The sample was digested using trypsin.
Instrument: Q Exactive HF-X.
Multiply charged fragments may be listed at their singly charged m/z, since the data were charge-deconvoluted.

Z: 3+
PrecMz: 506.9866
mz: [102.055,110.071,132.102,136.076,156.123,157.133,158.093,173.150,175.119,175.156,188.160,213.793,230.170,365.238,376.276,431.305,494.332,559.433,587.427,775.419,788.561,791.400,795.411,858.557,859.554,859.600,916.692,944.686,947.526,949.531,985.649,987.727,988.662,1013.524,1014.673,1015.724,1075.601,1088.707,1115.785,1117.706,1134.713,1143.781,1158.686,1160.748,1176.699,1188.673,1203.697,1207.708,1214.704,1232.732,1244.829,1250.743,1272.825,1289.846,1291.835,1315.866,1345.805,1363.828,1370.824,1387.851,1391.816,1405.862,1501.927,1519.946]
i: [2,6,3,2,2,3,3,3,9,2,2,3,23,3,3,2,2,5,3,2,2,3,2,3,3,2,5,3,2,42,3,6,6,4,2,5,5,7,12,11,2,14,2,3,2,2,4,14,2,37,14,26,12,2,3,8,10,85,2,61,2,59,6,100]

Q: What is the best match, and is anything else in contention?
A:
  (tmt)-K(tmt)K(tmt)AQEDL 95%

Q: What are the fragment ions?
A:
- imm. E, 102.055
- y1, 132.102
- whole tag, 230.170
- a1, 559.433
- b1, 587.427
- a2, 916.692
- b2, 944.686
- a3, 987.727
- b3, 1015.724
- a4, 1115.785
- b4, 1143.781
- a5, 1244.829
- b5, 1272.825
- b6-NH3, 1370.824
- b6, 1387.851

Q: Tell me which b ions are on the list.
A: b1, b2, b3, b4, b5 and b6.

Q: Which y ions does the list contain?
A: y1.

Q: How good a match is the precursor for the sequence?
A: Taking 506.9868 as the calculated m/z, the error equals -0.4 ppm.